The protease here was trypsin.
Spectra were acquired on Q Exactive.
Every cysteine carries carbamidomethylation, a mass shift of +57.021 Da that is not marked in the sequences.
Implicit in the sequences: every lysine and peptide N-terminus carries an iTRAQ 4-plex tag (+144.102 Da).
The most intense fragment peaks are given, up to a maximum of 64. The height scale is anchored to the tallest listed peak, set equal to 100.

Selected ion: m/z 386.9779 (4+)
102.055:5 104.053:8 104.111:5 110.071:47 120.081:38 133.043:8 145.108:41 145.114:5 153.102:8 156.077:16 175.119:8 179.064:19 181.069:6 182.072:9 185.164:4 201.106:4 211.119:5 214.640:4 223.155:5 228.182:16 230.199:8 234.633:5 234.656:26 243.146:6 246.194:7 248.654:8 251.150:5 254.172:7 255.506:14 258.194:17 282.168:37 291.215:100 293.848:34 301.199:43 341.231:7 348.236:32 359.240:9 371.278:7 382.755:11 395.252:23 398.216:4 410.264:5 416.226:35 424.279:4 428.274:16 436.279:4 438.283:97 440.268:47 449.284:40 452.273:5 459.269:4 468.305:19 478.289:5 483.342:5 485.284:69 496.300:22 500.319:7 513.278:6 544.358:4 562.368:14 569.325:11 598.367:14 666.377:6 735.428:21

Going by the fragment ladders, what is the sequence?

With m/z 386.9779 and charge 4+, the precursor has a neutral mass of 1543.882 Da.

y series | from C-terminus | start H2O + H+ (19.018):
y1 291.215: +272.197 = K(+144.10)
y2 438.283: +147.068 = F
y3 569.325: +131.042 = M
y4 666.377: +97.052 = P
From the last y ion to the intact peptide (MH+): 878.51 = a stretch of undetermined residues

b ions in order from the N-terminus, measured from a proton (1.007):
b1 282.168: +281.161 = H with the terminal +144.10
b2 395.252: +113.084 = L/I

Given the precursor mass, the b ion at 395.252 and the y ion at 666.377 break bonds that are 484.27 apart: a stretch of undetermined residues

Together the steps give HL<gap 484.27>PMFK, with each open stretch written as its mass. L stands for leucine or isoleucine, which have the same mass.

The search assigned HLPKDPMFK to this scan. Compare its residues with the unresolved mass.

Gap 484.27 -> PK[iTRAQ4plex]D (484.277)
Its calculated mass is 1543.891 Da, and the precursor gives 1543.882.

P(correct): 99%
Ions assigned: Imm-M 104.053 | Imm-H 110.071 | Imm-F 120.081 | cleaved tag 145.108 | a1 254.172 | b4^3 255.506 | b1 282.168 | y1 291.215 | b5^3 293.848 | b4^2 382.755 | b2 395.252 | y2 438.283 | b5^2 440.268 | internal LPK 483.342 | internal PKD 485.284 | y3 569.325 | internal LPKD 598.367 | y4 666.377